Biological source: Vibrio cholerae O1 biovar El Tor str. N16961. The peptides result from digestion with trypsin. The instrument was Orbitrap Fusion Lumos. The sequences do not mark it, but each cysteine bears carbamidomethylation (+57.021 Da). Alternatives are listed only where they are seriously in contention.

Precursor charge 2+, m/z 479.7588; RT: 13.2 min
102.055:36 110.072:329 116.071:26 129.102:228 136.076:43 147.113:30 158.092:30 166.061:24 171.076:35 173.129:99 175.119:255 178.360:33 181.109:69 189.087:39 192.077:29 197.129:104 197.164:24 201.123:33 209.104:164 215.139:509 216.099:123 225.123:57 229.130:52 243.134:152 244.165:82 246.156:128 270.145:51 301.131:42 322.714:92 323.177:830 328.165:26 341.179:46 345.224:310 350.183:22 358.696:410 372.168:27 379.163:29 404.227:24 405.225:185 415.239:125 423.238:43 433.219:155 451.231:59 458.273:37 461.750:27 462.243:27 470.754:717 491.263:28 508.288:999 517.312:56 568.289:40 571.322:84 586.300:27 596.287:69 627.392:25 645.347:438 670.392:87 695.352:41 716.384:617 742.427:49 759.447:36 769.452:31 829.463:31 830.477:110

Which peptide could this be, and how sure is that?
ELAHYVAR
Match probability: 99%
Alternatives: none

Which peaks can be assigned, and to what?
a1 102.055
Imm-H 110.072
Imm-Y 136.076
y1-NH3 158.092
y1 175.119
internal AH-CO 181.109
internal AH 209.104
a2 215.139
b2-H2O 225.123
y2-NH3 229.130
b2 243.134
y2 246.156
internal HY 301.131
y5++ 323.177
y3 345.224
y6-NH3++ 350.183
y6++ 358.696
internal AHY 372.168
y7++ 415.239
a4 423.238
b4-H2O 433.219
b4 451.231
prec-H2O++ 470.754
y4-NH3 491.263
y4 508.288
b5-H2O 596.287
y5 645.347
b6-H2O 695.352
y6 716.384
y7 829.463

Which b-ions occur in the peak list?
b2 and b4.

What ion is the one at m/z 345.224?
m/z 345.224 represents y3, namely the last 3 residues (VAR), charge 1+.